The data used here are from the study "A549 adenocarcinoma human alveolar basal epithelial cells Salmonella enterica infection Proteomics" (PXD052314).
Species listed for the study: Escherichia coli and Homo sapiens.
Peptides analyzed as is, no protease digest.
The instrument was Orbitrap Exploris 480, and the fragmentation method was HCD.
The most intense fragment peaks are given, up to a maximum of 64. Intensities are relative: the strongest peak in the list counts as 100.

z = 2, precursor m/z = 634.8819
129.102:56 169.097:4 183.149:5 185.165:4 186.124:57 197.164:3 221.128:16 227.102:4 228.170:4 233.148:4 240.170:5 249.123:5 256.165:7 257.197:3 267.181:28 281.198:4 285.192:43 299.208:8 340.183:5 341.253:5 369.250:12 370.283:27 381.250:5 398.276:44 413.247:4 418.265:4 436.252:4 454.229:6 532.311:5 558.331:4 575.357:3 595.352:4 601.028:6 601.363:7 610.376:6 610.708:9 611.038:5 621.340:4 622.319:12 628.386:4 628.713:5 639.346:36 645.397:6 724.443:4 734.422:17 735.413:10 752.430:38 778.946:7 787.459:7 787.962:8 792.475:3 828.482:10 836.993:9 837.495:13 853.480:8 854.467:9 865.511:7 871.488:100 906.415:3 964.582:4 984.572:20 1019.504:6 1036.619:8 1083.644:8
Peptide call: GKVIPELNGKLT
Reliability: 50%
Competing matches: GKVLPELNGKLT (50%)
Neutral mass: 1267.749 Da
Marked peaks for the first candidate: 169.097 [b2-NH3]; 186.124 [b2]; 227.102 [internal PE]; 228.170 [internal KV]; 233.148 [y2]; 257.197 [a3]; 267.181 [b3-H2O]; 285.192 [b3]; 299.208 [internal GKL]; 341.253 [internal KVI]; 370.283 [a4]; 381.250 [b4-NH3]; 398.276 [b4]; 418.265 [y4]; 436.252 [y8++]; 454.229 [internal PELN]; 532.311 [y5]; 575.357 [b11++]; 639.346 [internal PELNGK]; 645.397 [y6]; 853.480 [y8-H2O]; 854.467 [y8-NH3]; 871.488 [y8]; 984.572 [y9]; 1036.619 [b10]; 1083.644 [y10]